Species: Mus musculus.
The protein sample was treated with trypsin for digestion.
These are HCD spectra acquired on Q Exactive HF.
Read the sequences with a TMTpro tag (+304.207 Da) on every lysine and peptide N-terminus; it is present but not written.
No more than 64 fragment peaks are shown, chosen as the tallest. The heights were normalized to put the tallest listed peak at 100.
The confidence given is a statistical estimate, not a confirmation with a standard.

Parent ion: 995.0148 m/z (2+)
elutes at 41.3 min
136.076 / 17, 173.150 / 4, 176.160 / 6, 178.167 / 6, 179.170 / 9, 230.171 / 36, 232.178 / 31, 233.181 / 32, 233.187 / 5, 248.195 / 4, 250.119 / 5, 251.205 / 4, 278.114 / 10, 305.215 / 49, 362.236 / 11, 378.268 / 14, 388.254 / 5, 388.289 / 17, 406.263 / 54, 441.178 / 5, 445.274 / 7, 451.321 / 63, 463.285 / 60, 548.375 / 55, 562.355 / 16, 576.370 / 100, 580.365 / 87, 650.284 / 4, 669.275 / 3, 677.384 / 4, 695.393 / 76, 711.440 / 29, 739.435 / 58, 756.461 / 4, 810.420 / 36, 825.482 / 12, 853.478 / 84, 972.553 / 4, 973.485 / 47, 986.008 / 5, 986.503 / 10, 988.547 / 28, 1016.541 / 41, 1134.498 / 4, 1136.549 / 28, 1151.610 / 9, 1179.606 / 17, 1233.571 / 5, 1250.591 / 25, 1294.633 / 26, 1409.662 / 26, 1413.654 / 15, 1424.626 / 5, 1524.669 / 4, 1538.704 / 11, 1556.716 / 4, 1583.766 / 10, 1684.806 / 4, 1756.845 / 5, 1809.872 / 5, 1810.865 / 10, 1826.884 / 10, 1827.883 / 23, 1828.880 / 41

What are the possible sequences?
TGLYNYYDDEK 0.99

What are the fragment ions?
y1: 451.321
y2: 580.365
y3: 695.393
y4: 810.420
y5: 973.485
y6: 1136.549
y7: 1250.591
y8: 1413.654
y10: 1583.766
b1: 406.263
b2: 463.285
b3: 576.370
b4: 739.435
b5: 853.478
b6: 1016.541
b7: 1179.606
b8: 1294.633
b9: 1409.662
b10: 1538.704
y2-H2O: 562.355
y3-H2O: 677.384
y7-NH3: 1233.571
b2-H2O: 445.274
a1: 378.268
a3: 548.375
a4: 711.440
a5: 825.482
a6: 988.547
a7: 1151.610
precursor-H2O^2: 986.008
precursor-NH3^2: 986.503
int. YN-CO: 250.119
int. YN: 278.114
int. YNY: 441.178
immonium Y: 136.076
cleaved tag: 305.215